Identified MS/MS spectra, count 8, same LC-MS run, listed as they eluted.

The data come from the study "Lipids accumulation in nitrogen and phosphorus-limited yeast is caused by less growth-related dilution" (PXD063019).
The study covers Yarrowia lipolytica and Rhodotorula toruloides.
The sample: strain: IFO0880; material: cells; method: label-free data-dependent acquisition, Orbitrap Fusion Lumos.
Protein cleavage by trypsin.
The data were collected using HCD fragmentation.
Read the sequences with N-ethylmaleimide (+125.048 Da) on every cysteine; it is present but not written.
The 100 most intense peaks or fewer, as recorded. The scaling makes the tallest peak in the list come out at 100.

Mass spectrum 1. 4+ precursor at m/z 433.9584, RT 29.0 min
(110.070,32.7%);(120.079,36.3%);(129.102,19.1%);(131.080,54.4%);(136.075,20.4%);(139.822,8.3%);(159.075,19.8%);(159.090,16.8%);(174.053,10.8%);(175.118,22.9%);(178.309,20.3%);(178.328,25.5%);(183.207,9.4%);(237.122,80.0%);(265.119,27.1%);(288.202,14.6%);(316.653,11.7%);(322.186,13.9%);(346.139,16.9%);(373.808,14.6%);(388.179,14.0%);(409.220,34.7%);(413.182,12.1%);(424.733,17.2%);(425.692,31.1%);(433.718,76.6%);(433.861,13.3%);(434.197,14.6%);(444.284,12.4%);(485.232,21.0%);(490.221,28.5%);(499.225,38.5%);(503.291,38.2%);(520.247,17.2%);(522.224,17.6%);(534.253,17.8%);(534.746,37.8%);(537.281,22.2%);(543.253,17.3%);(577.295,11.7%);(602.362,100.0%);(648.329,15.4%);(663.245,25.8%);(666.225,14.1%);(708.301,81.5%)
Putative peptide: HTGERPDGFAQQSFR
Match probability: 99%
Other candidates: none close
Bonds covered: 7 of 14
Order not shown by the fragments: H1-G8
Ions assigned:
mz,ion
110.070,Imm-H
120.079,Imm-F
175.118,y_1
322.186,y_2
388.179,b_7-H2O 2+
409.220,y_3
425.692,b_8 2+
490.221,b_9-H2O 2+
499.225,b_9 2+
520.247,b_14 3+
534.746,b_10 2+
537.281,y_4

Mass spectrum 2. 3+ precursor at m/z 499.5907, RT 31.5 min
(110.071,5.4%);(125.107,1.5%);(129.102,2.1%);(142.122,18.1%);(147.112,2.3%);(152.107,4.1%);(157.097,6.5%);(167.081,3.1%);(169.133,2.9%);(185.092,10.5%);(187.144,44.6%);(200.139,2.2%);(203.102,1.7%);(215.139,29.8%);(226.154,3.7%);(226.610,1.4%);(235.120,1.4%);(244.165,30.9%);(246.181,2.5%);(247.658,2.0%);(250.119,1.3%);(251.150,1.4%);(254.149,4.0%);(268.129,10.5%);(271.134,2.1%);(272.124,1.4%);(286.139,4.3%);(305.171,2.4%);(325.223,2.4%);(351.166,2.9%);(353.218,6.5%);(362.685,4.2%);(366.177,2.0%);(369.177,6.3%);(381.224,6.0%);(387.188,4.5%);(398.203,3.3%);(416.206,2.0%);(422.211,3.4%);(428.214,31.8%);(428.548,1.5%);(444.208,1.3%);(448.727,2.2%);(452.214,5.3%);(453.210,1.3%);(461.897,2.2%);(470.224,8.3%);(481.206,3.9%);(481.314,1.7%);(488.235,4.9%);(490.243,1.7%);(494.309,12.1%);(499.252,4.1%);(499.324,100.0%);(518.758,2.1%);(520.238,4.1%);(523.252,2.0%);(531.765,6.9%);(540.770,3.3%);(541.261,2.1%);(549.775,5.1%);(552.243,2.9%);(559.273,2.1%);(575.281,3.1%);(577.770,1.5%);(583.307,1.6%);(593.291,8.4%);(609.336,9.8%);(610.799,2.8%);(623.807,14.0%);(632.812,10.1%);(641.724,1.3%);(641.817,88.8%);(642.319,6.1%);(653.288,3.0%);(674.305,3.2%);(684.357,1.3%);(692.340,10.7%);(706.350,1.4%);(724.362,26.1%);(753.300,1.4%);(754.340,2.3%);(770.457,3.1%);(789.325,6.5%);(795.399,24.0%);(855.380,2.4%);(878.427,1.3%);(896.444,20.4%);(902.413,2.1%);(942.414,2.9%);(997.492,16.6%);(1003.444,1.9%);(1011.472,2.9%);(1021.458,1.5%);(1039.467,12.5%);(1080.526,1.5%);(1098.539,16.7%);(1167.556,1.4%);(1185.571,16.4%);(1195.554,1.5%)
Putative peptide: ITPSTTTADDLHPK
Match probability: 99%
Other candidates: none close
Bonds covered: 13 of 13
Order not shown by the fragments: none
Ions assigned:
mz,ion
110.071,Imm-H
129.102,y_1-H2O
147.112,y_1
157.097,internal PS-CO
167.081,internal PS-H2O
185.092,internal PS
187.144,a_2
203.102,internal TT
215.139,b_2
226.154,y_2-H2O
235.120,internal HP
244.165,y_2
247.658,y_4 2+
251.150,internal LH
268.129,internal TPS-H2O
286.139,internal TPS
305.171,y_5 2+
362.685,y_6 2+
366.177,internal DLH
381.224,y_3
387.188,internal TPST
398.203,y_7 2+
428.214,y_12 3+
428.548,y_12 3+ isotope
448.727,y_8 2+
461.897,y_13 3+
481.206,internal DDLH
488.235,internal PSTTT
490.243,y_9-H2O 2+
494.309,y_4
540.770,y_10-H2O 2+
541.261,y_10-NH3 2+
549.775,y_10 2+
559.273,internal PSTTTA
583.307,b_6-H2O
593.291,y_11 2+
609.336,y_5
632.812,y_12-H2O 2+
641.817,y_12 2+
642.319,y_12 2+ isotope
684.357,b_7-H2O
692.340,y_13 2+
706.350,y_6-H2O
724.362,y_6
795.399,y_7
896.444,y_8
997.492,y_9
1080.526,y_10-H2O
1098.539,y_10
1167.556,y_11-H2O
1185.571,y_11

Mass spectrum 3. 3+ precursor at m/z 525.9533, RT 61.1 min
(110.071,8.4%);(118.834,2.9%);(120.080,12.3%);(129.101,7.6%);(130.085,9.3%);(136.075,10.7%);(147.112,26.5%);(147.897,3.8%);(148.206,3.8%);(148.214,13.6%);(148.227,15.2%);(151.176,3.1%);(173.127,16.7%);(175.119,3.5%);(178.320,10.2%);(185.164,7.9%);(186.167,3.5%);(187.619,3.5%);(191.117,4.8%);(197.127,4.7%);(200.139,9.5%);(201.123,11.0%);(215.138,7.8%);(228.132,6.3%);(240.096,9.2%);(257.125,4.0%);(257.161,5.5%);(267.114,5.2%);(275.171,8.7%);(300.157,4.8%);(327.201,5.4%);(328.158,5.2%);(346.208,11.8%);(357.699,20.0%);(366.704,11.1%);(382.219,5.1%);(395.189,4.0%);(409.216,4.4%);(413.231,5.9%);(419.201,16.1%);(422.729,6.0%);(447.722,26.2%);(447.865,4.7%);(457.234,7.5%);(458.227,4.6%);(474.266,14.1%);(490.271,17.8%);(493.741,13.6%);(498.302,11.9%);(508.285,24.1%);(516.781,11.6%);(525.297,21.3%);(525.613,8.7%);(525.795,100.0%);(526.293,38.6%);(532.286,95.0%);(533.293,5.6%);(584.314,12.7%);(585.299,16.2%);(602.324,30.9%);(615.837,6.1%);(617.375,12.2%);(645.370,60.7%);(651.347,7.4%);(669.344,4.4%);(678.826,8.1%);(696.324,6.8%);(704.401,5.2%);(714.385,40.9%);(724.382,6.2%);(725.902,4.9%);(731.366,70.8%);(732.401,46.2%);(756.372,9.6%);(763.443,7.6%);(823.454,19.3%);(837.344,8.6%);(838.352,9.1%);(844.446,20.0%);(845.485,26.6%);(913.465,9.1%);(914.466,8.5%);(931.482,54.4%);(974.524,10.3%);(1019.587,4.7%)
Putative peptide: RDFLISLEQQAQK
Match probability: 99%
Other candidates: none close
Bonds covered: 10 of 12
Order not shown by the fragments: R1-F3
Ions assigned:
mz,ion
120.080,Imm-F
129.101,y_1-H2O
130.085,y_1-NH3
147.112,y_1
173.127,internal IS-CO
201.123,internal IS
257.125,internal QQ
257.161,y_2-H2O
275.171,y_2
328.158,internal QQA
346.208,y_3
357.699,b_6-H2O 2+
366.704,b_6 2+
419.201,b_3
422.729,y_7 2+
457.234,y_4-NH3
474.266,y_4
532.286,b_4
533.293,b_4 isotope
585.299,y_5-NH3
602.324,y_5
617.375,a_5
645.370,b_5
651.347,b_11 2+
714.385,b_6-H2O
731.366,y_6
732.401,b_6
844.446,y_7
845.485,b_7
913.465,y_8-H2O
914.466,y_8-H2O isotope
931.482,y_8
974.524,b_8

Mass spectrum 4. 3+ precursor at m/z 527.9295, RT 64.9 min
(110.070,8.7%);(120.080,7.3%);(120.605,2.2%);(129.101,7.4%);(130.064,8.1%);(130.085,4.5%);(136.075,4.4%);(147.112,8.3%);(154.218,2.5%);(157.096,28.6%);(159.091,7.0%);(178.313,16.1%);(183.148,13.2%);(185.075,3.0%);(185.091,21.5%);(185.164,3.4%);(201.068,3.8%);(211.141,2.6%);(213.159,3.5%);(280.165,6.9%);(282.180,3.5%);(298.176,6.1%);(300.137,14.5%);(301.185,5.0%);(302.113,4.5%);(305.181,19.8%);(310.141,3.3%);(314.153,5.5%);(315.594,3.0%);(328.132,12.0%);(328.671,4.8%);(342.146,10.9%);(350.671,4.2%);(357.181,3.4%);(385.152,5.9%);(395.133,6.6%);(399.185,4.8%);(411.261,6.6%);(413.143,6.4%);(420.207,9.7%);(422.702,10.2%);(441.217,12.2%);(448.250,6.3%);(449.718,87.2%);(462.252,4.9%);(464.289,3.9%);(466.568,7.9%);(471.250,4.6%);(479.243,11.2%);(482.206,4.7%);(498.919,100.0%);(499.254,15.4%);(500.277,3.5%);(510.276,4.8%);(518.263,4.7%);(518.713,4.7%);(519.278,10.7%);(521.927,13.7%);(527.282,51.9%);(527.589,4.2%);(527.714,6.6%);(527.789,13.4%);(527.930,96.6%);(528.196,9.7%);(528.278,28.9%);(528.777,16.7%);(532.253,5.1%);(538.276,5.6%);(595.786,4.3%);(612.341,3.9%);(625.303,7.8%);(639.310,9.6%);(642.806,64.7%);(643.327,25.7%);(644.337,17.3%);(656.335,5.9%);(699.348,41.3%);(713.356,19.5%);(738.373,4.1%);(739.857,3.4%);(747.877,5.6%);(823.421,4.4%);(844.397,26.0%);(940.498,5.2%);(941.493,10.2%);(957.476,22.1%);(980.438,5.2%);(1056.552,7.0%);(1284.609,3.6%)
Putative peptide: SPICVIMGHVDTGK
Match probability: 99%
Other candidates: none close
Bonds covered: 12 of 13
Order not shown by the fragments: T12-G13
Ions assigned:
mz,ion
110.070,Imm-H
129.101,y_1-H2O
130.085,y_1-NH3
147.112,y_1
157.096,a_2
185.091,b_2
185.164,internal VI-CO
213.159,internal VI
280.165,b_3-H2O
298.176,b_3
300.137,internal CV-CO
305.181,y_3
314.153,internal IC-CO
328.132,internal CV
328.671,y_6 2+
342.146,internal IC
357.181,y_7 2+
420.207,y_4
422.702,y_8 2+
441.217,internal ICV
466.568,y_12 3+
479.243,y_9 2+
498.919,y_13 3+
499.254,y_13 3+ isotope
519.278,y_5
521.927,parent-H2O 3+
527.930,parent 3+
532.253,b_9 2+
625.303,b_5
639.310,b_11 2+
642.806,y_11 2+
656.335,y_6
699.348,y_12 2+
713.356,y_7
747.877,y_13 2+
844.397,y_8
957.476,y_9
1056.552,y_10
1284.609,y_11

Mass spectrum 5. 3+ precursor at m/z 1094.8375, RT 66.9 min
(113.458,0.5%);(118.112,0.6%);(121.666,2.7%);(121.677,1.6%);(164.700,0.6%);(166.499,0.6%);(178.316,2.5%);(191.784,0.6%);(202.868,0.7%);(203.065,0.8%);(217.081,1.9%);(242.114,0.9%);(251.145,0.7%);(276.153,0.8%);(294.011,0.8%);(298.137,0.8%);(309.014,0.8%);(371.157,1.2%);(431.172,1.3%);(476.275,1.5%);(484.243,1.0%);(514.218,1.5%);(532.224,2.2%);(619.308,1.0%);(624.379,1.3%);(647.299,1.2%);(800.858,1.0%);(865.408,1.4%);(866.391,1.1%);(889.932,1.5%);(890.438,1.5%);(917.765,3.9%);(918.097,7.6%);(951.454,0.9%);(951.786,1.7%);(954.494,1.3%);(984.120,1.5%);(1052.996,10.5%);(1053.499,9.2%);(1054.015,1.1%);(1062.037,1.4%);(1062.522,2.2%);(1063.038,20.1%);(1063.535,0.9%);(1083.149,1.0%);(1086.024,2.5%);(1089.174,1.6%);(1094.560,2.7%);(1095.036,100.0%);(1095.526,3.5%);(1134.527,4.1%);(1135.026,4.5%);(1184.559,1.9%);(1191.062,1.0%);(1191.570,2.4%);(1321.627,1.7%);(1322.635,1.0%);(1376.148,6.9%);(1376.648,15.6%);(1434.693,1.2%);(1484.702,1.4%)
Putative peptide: DSIDTPGSELYPNDSASVIHDDGASDLAPAPR
Match probability: 90%
Other candidates: none close
Bonds covered: 12 of 31
Order not shown by the fragments: D1-S2, I3-D4, P6-E9, P12-D14, S15-V18, G23-D26, L27-R32
Ions assigned:
mz,ion
203.065,b_2
242.114,internal PGS
298.137,b_3-H2O
371.157,internal DTPG
431.172,b_4
514.218,b_5-H2O
532.224,b_5
624.379,y_6
647.299,internal PGSELY
889.932,y_18 2+
890.438,y_18 2+ isotope
954.494,y_10
1052.996,y_21 2+
1053.499,y_21 2+ isotope
1089.174,parent-NH3 3+
1134.527,y_22 2+
1135.026,y_22 2+ isotope
1184.559,y_12
1191.062,y_23 2+
1191.570,y_23 2+ isotope
1321.627,y_13
1322.635,y_13 isotope
1376.148,y_27 2+
1376.648,y_27 2+ isotope
1434.693,y_14

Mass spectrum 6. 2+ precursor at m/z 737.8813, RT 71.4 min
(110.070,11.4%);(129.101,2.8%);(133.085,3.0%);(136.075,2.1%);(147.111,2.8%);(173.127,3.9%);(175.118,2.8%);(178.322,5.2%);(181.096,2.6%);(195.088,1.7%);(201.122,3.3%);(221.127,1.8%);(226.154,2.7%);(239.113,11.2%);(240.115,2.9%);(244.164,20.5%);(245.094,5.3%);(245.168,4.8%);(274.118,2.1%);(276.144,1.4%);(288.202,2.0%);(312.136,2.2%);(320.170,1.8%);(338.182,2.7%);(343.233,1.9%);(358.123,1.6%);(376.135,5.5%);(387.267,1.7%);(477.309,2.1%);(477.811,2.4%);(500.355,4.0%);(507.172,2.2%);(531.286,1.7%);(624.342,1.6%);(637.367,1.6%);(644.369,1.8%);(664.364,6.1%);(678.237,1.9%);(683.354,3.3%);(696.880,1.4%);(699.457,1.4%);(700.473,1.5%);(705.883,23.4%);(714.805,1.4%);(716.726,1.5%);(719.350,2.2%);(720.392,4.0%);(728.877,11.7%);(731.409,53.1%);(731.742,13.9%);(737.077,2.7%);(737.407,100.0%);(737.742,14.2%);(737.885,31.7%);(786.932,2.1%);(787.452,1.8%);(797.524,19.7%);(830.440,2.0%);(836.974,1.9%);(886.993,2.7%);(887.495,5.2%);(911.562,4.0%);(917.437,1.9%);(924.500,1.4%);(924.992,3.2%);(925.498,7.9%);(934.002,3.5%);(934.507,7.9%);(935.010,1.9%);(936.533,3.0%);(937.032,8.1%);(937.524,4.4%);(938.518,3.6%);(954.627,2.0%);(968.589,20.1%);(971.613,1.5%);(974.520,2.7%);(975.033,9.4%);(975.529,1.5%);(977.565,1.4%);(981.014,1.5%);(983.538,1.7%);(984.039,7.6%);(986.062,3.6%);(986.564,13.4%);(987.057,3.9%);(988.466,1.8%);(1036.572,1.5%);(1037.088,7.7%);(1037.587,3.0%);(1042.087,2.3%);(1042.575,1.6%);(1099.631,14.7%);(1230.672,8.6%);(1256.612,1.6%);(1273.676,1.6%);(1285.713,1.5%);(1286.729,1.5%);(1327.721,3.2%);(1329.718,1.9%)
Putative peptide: M[+15.9949]PMMGNPTVLVLR
Match probability: 99%
Other candidates: none close
Bonds covered: 11 of 12
Order not shown by the fragments: T8-V9
Ions assigned:
mz,ion
175.118,y_1
181.096,b_2-CH4SO
245.094,b_2
288.202,y_2
312.136,b_3-CH4SO
358.123,b_3-H2O
376.135,b_3
387.267,y_3
500.355,y_4
507.172,b_4
664.364,y_12 2+
678.237,b_6
700.473,y_6
705.883,parent-CH4SO 2+
728.877,parent-H2O 2+
737.885,parent 2+
797.524,y_7
911.562,y_8
968.589,y_9
1099.631,y_10
1230.672,y_11
1327.721,y_12

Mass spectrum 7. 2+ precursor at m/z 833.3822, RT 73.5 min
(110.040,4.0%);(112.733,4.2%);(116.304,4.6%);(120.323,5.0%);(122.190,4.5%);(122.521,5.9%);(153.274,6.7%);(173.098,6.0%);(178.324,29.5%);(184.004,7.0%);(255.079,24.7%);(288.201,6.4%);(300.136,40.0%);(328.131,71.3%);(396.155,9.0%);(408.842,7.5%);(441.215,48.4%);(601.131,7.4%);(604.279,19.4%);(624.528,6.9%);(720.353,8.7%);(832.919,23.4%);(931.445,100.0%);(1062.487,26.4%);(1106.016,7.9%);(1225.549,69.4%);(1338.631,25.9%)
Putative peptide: CVIYMPNTQSQEK
Match probability: 90%
Other candidates: none close
Bonds covered: 5 of 12
Order not shown by the fragments: C1-V2, P6-N7, T8-K13
Ions assigned:
mz,ion
300.136,a_2
328.131,b_2
441.215,b_3
604.279,b_4
720.353,y_6
931.445,y_8
1062.487,y_9
1225.549,y_10
1338.631,y_11

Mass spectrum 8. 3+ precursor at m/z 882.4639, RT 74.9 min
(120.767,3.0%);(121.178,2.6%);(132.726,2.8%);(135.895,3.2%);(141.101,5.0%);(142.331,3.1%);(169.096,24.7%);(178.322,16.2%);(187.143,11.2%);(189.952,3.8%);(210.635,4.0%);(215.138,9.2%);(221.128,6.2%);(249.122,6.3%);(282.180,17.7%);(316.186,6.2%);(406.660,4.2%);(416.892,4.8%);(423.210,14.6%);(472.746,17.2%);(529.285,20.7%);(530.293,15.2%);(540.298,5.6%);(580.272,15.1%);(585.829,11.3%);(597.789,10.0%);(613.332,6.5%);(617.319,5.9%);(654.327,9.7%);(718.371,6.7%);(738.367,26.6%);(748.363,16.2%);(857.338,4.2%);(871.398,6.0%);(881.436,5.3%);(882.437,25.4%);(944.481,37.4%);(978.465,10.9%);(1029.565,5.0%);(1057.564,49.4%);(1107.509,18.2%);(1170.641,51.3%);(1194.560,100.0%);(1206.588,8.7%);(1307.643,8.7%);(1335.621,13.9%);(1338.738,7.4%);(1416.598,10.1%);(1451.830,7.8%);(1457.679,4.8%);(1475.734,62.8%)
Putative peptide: IEHAEPAPVLIPALPDTYTSPAQSK
Match probability: 90%
Other candidates: none close
Bonds covered: 10 of 24
Order not shown by the fragments: I1-E5, P6-A7, P12-A13, P15-Y18, S20-K25
Ions assigned:
mz,ion
141.101,internal PA-CO
169.096,internal PA
215.138,a_2
282.180,internal IPA
423.210,b_8 2+
472.746,b_9 2+
529.285,b_10 2+
580.272,b_5
585.829,b_11 2+
597.789,y_11 2+
617.319,y_6
654.327,y_12 2+
718.371,y_7
738.367,y_14 2+
748.363,b_7
944.481,b_9
1029.565,a_10
1057.564,b_10
1170.641,b_11
1194.560,y_11
1307.643,y_12
1338.738,b_13
1451.830,b_14
1475.734,y_14